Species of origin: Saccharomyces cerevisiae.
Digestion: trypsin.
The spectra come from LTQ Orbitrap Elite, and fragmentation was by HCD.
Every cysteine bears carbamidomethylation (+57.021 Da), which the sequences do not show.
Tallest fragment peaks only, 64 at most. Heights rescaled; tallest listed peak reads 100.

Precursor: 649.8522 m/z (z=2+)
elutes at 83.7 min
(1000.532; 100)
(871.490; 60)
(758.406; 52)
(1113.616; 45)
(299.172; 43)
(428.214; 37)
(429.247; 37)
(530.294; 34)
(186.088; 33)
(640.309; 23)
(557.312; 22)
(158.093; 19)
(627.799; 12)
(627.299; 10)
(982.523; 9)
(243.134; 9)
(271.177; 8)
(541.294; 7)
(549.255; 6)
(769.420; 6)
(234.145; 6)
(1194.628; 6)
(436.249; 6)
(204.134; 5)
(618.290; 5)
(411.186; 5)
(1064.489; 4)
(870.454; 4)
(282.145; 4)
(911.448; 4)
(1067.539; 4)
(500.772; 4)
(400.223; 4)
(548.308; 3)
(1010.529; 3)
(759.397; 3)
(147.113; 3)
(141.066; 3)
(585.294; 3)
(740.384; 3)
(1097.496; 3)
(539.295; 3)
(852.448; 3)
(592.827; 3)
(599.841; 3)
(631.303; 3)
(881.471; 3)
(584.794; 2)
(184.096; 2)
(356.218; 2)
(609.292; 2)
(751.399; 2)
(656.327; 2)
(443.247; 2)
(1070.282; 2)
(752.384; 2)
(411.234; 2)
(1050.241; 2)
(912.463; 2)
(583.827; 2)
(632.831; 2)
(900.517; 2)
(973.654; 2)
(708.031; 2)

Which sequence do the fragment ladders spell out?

Since the precursor at m/z 649.8522 has charge 2+, its neutral mass is 1297.690 Da.

y ions read from the C-terminal end; the starting point is water plus a proton (19.018):
y1 147.113: +128.095 = K
y2 204.134: +57.021 = G
y4 429.247: +225.113 = a gap (could be P + Q, in either order)
y5 530.294: +101.047 = T
y ion 758.406: +228.112 = a gap (could be D + L/I, or E + V, or M + P, in either order)
y ion 871.490: +113.084 = L/I
y ion 1000.532: +129.042 = E
y ion 1113.616: +113.084 = L/I
Beyond the last y ion, up to the whole peptide (MH+): 185.08 = a gap (could be A + N, or G + Q, in either order)

With a proton (1.007) as the starting point, the b ladder from the N-terminus reads:
b2 186.088: +185.081 = a gap (could be A + N, or G + Q, in either order)
b3 299.172: +113.084 = L/I
b4 428.214: +129.042 = E
b5 541.294: +113.080 = L/I
b ion 870.454: +329.160 = an unassigned stretch

From these steps alone: <185.081>LEL<228.112>T<225.113>GK. L is written for L/I.

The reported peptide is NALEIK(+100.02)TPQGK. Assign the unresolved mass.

NA weighs 185.080, for the gap of 185.081.
K(+100.02) weighs 228.111, for the gap of 228.112.
PQ weighs 225.111, for the gap of 225.113.
Total: 1297.688 Da calculated, 1297.690 Da from the precursor.

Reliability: highly likely, 90%
What each peak is:
ion	m/z
y8	1000.532
y7	871.490
y6	758.406
y9	1113.616
b3	299.172
b4	428.214
y4	429.247
y5	530.294
b2	186.088
y9++	557.312
a2	158.093
y8-H2O	982.523
int LE	243.134
a3	271.177
b5	541.294
y7++	436.249
y2	204.134
b4-NH3	411.186
b7	870.454
b3-NH3	282.145
y8++	500.772
a4	400.223
y9-H2O++	548.308
y1	147.113
b7-H2O	852.448
y10++	592.827
int LEI	356.218
b6-H2O	751.399
int IK(+100.02)T	443.247
b6-NH3	752.384
y4-H2O	411.234
y10-H2O++	583.827